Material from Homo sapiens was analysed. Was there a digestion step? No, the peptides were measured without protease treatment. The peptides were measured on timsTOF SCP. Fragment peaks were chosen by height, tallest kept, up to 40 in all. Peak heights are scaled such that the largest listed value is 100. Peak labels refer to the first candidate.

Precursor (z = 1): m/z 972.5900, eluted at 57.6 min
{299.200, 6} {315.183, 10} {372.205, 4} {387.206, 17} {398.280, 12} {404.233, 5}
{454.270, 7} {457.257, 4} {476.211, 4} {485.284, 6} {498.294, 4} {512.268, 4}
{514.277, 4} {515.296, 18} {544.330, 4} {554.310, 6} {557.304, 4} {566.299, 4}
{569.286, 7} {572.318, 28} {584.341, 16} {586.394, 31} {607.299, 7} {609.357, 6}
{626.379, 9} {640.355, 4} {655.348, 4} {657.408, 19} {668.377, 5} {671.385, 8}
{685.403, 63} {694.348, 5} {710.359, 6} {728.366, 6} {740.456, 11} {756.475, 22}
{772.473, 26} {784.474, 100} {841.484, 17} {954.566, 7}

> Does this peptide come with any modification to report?
Modifications to report: none.

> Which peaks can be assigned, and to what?
586.394 = y6; 772.473 = y7 +W; 387.206 = b3 +SLW; 515.296 = b4 +K; 572.318 = b5 +G; 685.403 = b6 +L; 784.474 = b7 +V; 841.484 = b8 +G; 554.310 = b5-H2O; 668.377 = b6-NH3; 544.330 = a5; 657.408 = a6; 756.475 = a7; 954.566 = precursor-H2O; 315.183 = int WK; 372.205 = int WKG; 398.280 = int KGLV; 485.284 = int LWKG

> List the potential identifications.
SLWKGLVGI, 99%

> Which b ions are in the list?
b3, b4, b5, b6, b7 and b8.

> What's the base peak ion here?
The peak at m/z 784.474 comes from b7, that is, the first 7 residues (SLWKGLV), charge 1+.

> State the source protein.
ER membrane protein complex subunit 5 (MMGT1, Q8N4V1), residues 4 to 12.

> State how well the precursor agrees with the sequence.
Theoretical m/z = 972.5877, thus error = +2.4 ppm.